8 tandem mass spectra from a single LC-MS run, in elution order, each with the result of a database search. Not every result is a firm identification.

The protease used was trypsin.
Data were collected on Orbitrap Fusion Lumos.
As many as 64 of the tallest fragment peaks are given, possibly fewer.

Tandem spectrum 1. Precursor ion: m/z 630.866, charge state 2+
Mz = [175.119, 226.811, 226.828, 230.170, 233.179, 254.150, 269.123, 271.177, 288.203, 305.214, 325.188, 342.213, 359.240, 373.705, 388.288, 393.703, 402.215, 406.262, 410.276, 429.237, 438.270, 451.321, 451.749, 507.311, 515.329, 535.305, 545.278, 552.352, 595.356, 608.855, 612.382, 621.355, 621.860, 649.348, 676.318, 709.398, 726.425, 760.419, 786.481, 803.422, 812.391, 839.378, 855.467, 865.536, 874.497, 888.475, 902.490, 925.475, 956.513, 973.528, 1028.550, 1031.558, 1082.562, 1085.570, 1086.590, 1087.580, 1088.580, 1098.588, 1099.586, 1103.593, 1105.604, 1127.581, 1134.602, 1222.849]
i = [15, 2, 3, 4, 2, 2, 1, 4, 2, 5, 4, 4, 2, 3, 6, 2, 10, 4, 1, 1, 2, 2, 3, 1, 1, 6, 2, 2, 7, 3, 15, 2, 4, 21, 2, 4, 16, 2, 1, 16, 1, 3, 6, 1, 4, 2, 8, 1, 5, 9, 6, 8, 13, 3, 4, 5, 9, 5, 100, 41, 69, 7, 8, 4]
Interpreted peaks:
y(1) +R: 175.12
y(2) +L: 288.20
y(3) +A: 359.24
y(5) +GV: 515.33
y(6) +P: 612.38
y(7) +N: 726.43
y(8) +E: 855.47
b(1) +[TMTpro]-T: 406.26
b(2) +E: 535.31
b(3) +N: 649.35
b(5) +PG: 803.42
b(6) +V: 902.49
b(7) +A: 973.53
y(2)-17: 271.18
y(3)-17: 342.21
y(6)-17: 595.36
y(7)-17: 709.40
a(2): 507.31
a(3): 621.36
a(6): 874.50
precursor-18^2+: 621.86
int. PGV: 254.15
int. NPG: 269.12
int. PGVA: 325.19
int. PGVAL: 438.27
whole tag: 305.21
Possible peptides:
#1 [TMTpro]-TENPGVALR (99%)

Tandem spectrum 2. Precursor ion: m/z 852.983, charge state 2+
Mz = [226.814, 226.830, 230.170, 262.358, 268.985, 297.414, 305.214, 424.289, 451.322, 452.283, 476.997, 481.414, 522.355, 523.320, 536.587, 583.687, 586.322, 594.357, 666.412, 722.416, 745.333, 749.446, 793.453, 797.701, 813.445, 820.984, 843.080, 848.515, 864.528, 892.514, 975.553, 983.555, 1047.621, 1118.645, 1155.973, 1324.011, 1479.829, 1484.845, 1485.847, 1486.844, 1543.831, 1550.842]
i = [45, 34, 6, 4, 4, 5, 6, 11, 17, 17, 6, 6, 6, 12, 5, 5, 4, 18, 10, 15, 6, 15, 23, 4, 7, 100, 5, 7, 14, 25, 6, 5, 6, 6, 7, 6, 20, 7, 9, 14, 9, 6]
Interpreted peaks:
y(1) +K[TMTpro]: 451.32
y(2) +A: 522.36
y(4) +GS: 666.41
y(5) +M[Oxidation]: 813.45
y(7) +AV: 983.56
b(1) +[TMTpro]-F: 452.28
b(2) +A: 523.32
b(3) +A: 594.36
b(4) +Q: 722.42
b(5) +A: 793.45
b(6) +V: 892.51
y(5)-64: 749.45
y(6)-64: 848.52
y(9)-64: 1118.65
b(7)-64: 975.55
a(1): 424.29
a(6): 864.53
precursor-64^2+: 820.98
whole tag: 305.21
Possible peptides:
#1 [TMTpro]-FAAQAVM[Oxidation]GSAK[TMTpro] (99%)

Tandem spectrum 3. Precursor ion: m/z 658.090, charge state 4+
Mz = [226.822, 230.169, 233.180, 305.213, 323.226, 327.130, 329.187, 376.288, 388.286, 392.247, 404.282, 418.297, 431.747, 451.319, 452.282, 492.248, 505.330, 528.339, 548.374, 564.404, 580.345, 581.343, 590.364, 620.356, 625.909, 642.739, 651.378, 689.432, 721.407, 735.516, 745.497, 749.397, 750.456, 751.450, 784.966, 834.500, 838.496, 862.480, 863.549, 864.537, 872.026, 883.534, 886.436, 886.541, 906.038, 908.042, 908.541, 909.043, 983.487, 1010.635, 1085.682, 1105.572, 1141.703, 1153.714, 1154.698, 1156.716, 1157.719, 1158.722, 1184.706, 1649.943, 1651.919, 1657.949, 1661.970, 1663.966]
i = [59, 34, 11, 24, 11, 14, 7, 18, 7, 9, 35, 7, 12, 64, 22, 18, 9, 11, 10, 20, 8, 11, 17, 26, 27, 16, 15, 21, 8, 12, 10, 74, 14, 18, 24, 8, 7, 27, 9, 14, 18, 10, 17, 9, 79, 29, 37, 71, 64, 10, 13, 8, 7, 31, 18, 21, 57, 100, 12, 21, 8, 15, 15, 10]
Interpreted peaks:
y(6)^2+: 329.19
y(8) +ND: 886.44
y(9) +P: 983.49
y(9)^2+: 492.25
b(1) +[TMTpro]-S: 392.25
b(2) +L: 505.33
b(3) +D: 620.36
b(4) +E: 749.40
b(5) +L: 862.48
b(7) +QD: 1105.57
a(4): 721.41
whole tag: 305.21
Possible peptides:
#1 [TMTpro]-SLDELQDGSQVAVPNDPTNLGR (90%)

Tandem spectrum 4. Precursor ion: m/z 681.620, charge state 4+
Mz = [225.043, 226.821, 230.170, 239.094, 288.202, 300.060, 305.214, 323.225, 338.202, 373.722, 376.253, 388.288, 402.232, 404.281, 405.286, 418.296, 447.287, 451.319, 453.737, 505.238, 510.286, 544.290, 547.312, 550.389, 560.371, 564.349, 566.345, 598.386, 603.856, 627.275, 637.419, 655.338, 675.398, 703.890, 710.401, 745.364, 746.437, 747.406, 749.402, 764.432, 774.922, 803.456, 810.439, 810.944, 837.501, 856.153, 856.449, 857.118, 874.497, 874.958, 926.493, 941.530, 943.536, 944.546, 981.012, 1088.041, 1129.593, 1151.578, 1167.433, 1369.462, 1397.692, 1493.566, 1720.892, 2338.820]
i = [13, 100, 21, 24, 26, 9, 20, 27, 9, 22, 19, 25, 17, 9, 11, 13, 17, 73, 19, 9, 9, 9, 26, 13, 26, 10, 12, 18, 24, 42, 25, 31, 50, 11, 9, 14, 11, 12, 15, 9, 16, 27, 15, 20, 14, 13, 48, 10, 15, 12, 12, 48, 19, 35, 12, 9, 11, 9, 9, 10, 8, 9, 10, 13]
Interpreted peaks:
y(2) +IR: 288.20
y(7): 856.45
y(9)^2+ +MK[TMTpro]: 710.40
y(10)^2+ +E: 774.92
y(11)^2+ +A: 810.44
y(12)^2+ +E: 874.96
b(1) +[TMTpro]-A: 376.25
b(2) +A: 447.29
b(3) +L: 560.37
b(4) +D: 675.40
b(5) +A: 746.44
b(6) +G: 803.46
b(7) +A: 874.50
int. AEMK[TMTpro]: 764.43
whole tag: 305.21
y(11)^2+ iso1: 810.94
Possible peptides:
#1 [TMTpro]-AALDAGATEAEMK[TMTpro]PIQDDIR (99%)

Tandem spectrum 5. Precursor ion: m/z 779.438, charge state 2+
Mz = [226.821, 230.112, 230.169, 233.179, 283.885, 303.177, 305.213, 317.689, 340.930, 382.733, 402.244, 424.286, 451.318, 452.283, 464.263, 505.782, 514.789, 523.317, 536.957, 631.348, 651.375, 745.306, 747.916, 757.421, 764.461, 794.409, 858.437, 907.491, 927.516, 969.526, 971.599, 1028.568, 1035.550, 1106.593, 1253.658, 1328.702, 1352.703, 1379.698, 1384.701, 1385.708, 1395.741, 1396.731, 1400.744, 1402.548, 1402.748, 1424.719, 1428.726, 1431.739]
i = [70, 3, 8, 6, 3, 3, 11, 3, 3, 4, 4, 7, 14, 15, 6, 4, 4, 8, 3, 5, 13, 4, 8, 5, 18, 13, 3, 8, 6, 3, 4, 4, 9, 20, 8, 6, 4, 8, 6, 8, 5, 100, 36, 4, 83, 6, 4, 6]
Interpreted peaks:
y(3) +AGR: 303.18
y(4) +V: 402.24
y(6) +TQ: 631.35
y(7) +Y: 794.41
y(8) +L: 907.49
y(9) +Q: 1035.55
y(10) +A: 1106.59
b(1) +[TMTpro]-F: 452.28
b(2) +A: 523.32
b(3) +Q: 651.38
b(4) +L: 764.46
b(5) +Y: 927.52
b(6) +T: 1028.57
a(1): 424.29
whole tag: 305.21
Possible peptides:
#1 [TMTpro]-FAQLYTQVAGR (99%)

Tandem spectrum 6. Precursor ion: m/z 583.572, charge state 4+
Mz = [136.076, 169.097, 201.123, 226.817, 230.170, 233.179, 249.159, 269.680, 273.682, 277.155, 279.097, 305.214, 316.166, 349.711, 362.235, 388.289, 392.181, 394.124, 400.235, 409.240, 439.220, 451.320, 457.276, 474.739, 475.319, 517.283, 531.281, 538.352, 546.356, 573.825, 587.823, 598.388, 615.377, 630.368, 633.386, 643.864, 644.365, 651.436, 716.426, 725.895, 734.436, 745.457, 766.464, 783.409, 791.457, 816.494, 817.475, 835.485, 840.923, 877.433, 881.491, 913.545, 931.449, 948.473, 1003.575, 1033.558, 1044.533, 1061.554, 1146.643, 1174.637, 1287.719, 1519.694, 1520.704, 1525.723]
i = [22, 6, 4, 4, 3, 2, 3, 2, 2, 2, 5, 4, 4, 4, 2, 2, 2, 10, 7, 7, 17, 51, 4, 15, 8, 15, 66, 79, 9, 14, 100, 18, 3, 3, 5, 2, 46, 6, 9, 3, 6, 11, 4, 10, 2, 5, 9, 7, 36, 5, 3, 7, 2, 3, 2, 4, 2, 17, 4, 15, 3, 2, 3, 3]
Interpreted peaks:
y(1) +K[TMTpro]: 451.32
y(2) +S: 538.35
y(2)^2+: 269.68
y(3) +L: 651.44
y(4) +D: 766.46
y(5) +D: 881.49
b(5): 877.43
b(5)^2+: 439.22
b(6) +A: 948.47
b(6)^2+: 474.74
b(7) +L: 1061.55
b(7)^2+: 531.28
b(8) +I: 1174.64
b(8)^2+: 587.82
b(9) +I: 1287.72
b(9)^2+: 644.37
b(10)^2+ +Y: 725.90
b(11)^2+ +D: 783.41
b(12)^2+ +D: 840.92
b(6)-17: 931.45
a(7): 1033.56
a(8): 1146.64
int. LS: 201.12
int. IY-28: 249.16
int. IY: 277.16
int. YD: 279.10
int. IYD: 392.18
int. YDD: 394.12
imm. Y: 136.08
whole tag: 305.21
Possible peptides:
#1 [TMTpro]-DRGEDALIIYDDLSK[TMTpro] (99%)
Probably co-isolated: [TMTpro]-GIASTTPAFFK[TMTpro] [z=3] - b(2) 475.32, b(3) 546.36, y(2) 598.39, b(4) 633.39, b(5) 734.44, y(3) 745.46, y(4) 816.49, b(6) 835.49, y(5) 913.55, b(8) 1003.58

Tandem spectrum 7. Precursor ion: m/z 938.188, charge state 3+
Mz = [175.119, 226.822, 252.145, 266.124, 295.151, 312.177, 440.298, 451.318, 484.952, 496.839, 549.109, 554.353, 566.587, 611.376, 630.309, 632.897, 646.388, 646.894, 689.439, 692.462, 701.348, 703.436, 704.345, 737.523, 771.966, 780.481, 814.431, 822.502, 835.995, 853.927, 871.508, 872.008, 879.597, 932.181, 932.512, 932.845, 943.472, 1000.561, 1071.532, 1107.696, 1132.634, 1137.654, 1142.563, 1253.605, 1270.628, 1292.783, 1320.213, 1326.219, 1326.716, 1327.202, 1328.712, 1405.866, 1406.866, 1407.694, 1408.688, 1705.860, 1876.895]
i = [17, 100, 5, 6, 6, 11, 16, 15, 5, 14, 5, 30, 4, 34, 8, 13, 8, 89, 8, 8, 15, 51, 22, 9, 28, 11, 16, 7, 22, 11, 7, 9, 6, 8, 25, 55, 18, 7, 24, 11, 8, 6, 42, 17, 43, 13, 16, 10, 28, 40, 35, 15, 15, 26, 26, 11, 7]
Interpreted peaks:
y(1) +R: 175.12
y(2) +H: 312.18
y(5) +NGF: 630.31
y(6) +A: 701.35
y(7) +L: 814.43
y(8) +E: 943.47
y(9) +Q: 1071.53
y(10) +A: 1142.56
y(11) +Q: 1270.63
y(12) +H: 1407.69
y(12)^2+: 704.35
y(15) +NAI: 1705.86
b(1) +[TMTpro]-K[TMTpro]: 737.52
b(3) +AA: 879.60
b(3)^2+: 440.30
b(4)^2+ +I: 496.84
b(5) +D: 1107.70
b(5)^2+: 554.35
b(6)^2+ +N: 611.38
b(7) +A: 1292.78
b(7)^2+: 646.89
b(8) +I: 1405.87
b(8)^2+: 703.44
b(9)^2+ +H: 771.97
b(10)^2+ +Q: 836.00
b(11)^2+ +A: 871.51
y(2)-17: 295.15
y(11)-17: 1253.61
precursor-18^3+: 932.18
precursor-17^3+: 932.51
int. HQ: 266.12
b(11)^2+ iso1: 872.01
precursor-17^3+ iso1: 932.85
b(8) iso1: 1406.87
y(12) iso1: 1408.69
Possible peptides:
#1 [TMTpro]-K[TMTpro]AAIDNAIHQAQELANGFHR (99%)

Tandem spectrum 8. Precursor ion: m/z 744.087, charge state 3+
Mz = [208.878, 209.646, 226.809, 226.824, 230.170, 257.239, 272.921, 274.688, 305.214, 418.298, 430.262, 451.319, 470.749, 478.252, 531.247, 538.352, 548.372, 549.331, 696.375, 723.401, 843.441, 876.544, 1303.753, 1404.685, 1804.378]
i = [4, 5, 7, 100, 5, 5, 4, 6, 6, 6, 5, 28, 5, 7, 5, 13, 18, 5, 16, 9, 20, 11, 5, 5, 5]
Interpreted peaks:
y(1) +K[TMTpro]: 451.32
y(2) +S: 538.35
y(5) +PQL: 876.54
b(2) +[TMTpro]-ML: 549.33
b(3) +M[Oxidation]: 696.38
b(4) +F: 843.44
y(5)-17^2+: 430.26
whole tag: 305.21
Possible peptides:
#1 [TMTpro]-MLM[Oxidation]FPVSDLPQLSK[TMTpro] (70%)
#2 [TMTpro]-M[Oxidation]LMFPVSDLPQLSK[TMTpro] (20%)